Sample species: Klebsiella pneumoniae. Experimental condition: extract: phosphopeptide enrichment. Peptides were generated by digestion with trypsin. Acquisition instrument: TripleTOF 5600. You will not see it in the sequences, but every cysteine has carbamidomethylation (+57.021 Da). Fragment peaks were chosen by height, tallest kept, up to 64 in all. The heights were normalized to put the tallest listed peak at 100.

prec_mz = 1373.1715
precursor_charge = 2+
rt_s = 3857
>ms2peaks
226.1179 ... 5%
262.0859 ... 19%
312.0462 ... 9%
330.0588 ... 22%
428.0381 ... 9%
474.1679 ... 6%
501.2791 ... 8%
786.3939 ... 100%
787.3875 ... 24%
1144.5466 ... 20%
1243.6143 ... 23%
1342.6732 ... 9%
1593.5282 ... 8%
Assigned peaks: 786.3939 -> y7 | 1243.6143 -> y12 | 1144.5466 -> y11 | 262.0859 -> b2 | 1342.6732 -> y13 | 501.2791 -> y4 | 226.1179 -> internal PQ
Match: NM[+15.9949]ITGAAQMDGAILVVAATDGPMPQTR
Probability correct: 50%
Alternative assignments: NMITGAAQM[+15.9949]DGAILVVAATDGPMPQTR (10%)
Too few site-determining ions to place the modification firmly.